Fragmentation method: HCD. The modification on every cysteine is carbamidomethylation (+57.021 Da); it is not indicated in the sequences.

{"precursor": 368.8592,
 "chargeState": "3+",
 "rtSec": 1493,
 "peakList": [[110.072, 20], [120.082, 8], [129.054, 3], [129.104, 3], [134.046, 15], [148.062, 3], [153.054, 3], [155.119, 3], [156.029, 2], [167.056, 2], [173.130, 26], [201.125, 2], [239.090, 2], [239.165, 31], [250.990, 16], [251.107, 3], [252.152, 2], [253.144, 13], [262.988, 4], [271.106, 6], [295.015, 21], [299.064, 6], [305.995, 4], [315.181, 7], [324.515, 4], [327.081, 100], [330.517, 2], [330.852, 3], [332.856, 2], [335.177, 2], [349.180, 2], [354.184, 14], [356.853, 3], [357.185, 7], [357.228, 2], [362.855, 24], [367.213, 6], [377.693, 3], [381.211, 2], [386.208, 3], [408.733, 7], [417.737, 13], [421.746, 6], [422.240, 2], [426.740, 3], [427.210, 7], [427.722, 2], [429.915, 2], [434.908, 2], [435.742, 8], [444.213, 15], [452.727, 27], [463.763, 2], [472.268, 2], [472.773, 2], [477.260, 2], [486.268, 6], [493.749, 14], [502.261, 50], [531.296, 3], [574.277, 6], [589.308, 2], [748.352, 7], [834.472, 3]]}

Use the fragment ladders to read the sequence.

From precursor m/z 368.8592 and charge 3+, the neutral mass comes to 1103.556 Da.

y series, C-terminal residue first, counted from water plus a proton (19.018):
y1 134.046: +115.028 = D
y2 271.106: +137.060 = H
y3 427.210: +156.104 = R
y4 574.277: +147.067 = F
y6 748.352: +174.075 = maybe S + S
Step from the final y ion to the whole peptide (MH+): 356.21 = an unread stretch

Series: b; read from: N-terminus; start: a proton (1.007):
b2 201.125: +200.118 = a gap, perhaps L/I + S, or T + V
b3 357.228: +156.103 = R
b5 531.296: +174.068 = maybe S + S
b7 834.472: +303.176 = a gap, perhaps F + R
Delta mass, final b ion to full peptide (MH+ minus water): 252.08 = a gap, perhaps D + H

What the steps support is {200.118}R{174.068}FRHD; they leave the rest open.

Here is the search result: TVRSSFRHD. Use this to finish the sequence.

200.118: TV, 200.116 by calculation
174.068: SS, 174.064 by calculation
The whole peptide comes to 1103.547 Da, against 1103.556 measured.

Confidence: 0.99
Matched peaks:
y1: 134.046
y2: 271.106
y3: 427.210
y4: 574.277
y6: 748.352
y7++: 452.727
y8++: 502.261
y8+++: 335.177
b2: 201.125
b3: 357.228
b5: 531.296
b7: 834.472
b7++: 417.737
b8++: 486.268
y7-NH3++: 444.213
y8-NH3++: 493.749
b7-H2O++: 408.733
b8-H2O++: 477.260
a2: 173.130
prec-H2O+++: 362.855
H immonium: 110.072
F immonium: 120.082